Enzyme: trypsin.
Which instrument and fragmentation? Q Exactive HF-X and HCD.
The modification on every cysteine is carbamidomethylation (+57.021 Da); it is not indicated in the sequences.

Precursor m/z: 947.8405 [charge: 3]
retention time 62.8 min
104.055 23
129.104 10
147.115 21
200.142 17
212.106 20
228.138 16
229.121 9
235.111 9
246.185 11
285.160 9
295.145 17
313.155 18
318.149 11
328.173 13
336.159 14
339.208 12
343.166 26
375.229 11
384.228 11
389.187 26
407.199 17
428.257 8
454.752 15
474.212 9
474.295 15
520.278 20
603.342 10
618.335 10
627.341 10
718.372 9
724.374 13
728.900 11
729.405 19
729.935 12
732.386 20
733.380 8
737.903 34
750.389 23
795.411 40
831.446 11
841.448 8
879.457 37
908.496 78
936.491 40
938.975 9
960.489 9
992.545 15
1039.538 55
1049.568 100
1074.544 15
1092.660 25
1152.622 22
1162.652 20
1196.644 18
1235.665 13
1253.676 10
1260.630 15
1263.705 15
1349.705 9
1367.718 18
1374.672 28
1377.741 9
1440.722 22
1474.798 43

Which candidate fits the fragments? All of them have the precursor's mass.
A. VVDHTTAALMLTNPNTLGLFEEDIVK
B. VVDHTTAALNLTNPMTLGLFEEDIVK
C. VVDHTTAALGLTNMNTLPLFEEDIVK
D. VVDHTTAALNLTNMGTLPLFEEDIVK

Answer: A, VVDHTTAALMLTNPNTLGLFEEDIVK. The number of matched b and y ions is 22 for A, 14 for B, 12 for C and 11 for D.

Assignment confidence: 0.99
What each peak is:
104.055  immonium M
129.104  y1-H2O+
147.115  y1+
212.106  int. NP
229.121  int. DI
246.185  y2+
295.145  int. TNP-H2O
313.155  int. TNP
454.752  b9++
474.295  y4+
520.278  b10++
603.342  y5+
618.335  b12-H2O++
627.341  b12++
724.374  b7+
728.900  y13-H2O++
729.405  y13-H2O++ isotope
732.386  y6+
737.903  y13++
795.411  b8+
879.457  y7+
908.496  b9+
992.545  y8+
1039.538  b10+
1049.568  y9+
1152.622  b11+
1162.652  y10+
1235.665  b12-H2O+
1253.676  b12+
1263.705  y11+
1349.705  b13-H2O+
1367.718  b13+
1377.741  y12+
1474.798  y13+